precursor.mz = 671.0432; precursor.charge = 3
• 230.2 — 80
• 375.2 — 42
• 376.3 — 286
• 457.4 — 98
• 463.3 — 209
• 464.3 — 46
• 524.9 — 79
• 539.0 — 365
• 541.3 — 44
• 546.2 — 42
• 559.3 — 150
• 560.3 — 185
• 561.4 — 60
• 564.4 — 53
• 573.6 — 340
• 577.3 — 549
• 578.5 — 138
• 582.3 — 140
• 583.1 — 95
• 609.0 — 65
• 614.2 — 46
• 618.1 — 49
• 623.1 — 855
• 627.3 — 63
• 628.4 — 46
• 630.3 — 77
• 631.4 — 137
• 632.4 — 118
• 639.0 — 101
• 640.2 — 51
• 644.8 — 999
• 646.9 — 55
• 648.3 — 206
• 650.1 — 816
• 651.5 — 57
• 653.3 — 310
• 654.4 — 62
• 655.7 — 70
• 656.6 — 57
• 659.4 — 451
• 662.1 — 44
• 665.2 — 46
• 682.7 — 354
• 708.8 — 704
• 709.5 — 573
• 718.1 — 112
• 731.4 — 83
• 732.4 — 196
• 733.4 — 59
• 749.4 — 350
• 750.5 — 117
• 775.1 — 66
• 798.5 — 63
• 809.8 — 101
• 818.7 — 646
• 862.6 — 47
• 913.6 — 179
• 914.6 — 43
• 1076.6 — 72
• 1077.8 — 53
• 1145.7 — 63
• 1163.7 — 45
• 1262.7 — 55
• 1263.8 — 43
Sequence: (tmt)-IVADK(ac)DYSVTANSK(tmt)
How sure: very strong
Modifications: a TMT 6/10/11-plex tag on the N-terminus, acetylation on K5 and a TMT 6/10/11-plex tag on K14
Explained intensity: 51%
Backbone bonds with an ion: 9 of 13
Source protein: L-lactate dehydrogenase B chain (LDHB, P07195)
Protein positions: 78-91
Measured neutral mass: 2010.108 Da
Residues the ladder does not order: I1-K5
Peak assignments: b11-18^2 = 708.8, b13^2 = 818.7, y3 = 577.3, b7^2 = 539.0, b10^2 = 682.7, y5 = 749.4, y1 = 376.3, y2 = 463.3, y4 = 648.3, y5-17 = 732.4, y3-17 = 560.3, b6 = 913.6, y3-18 = 559.3, b8^2 = 582.3, y3+i = 578.5, y4-17 = 631.4, y5+i = 750.5, b11^2 = 718.1, b13-18^2 or b13-17^2 = 809.8, b6^2 = 457.4, y5-18 = 731.4, y4-18 = 630.3, b7 = 1076.6, b12^2 = 775.1, b5 = 798.5, y3-17+i = 561.4, y5-17+i = 733.4, b9 = 1262.7, b7+i = 1077.8, y2+i = 464.3, b8 = 1163.7, b6+i = 914.6, b9+i = 1263.8

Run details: Species: Homo sapiens. Sample conditions: material: cells; health: high grade serous ovarian cancer; extract: acetyl-lysine peptide enrichment (acetylome); multiplexed conditions: cell line pairs (platinum-sensitive and resistant), carboplatin 8 h, 24 h or vehicle, plus bridge channel. Digestion: trypsin. Fragmentation by CID; spectra measured on Orbitrap Fusion. Fragment m/z values are accurate only to about 0.5.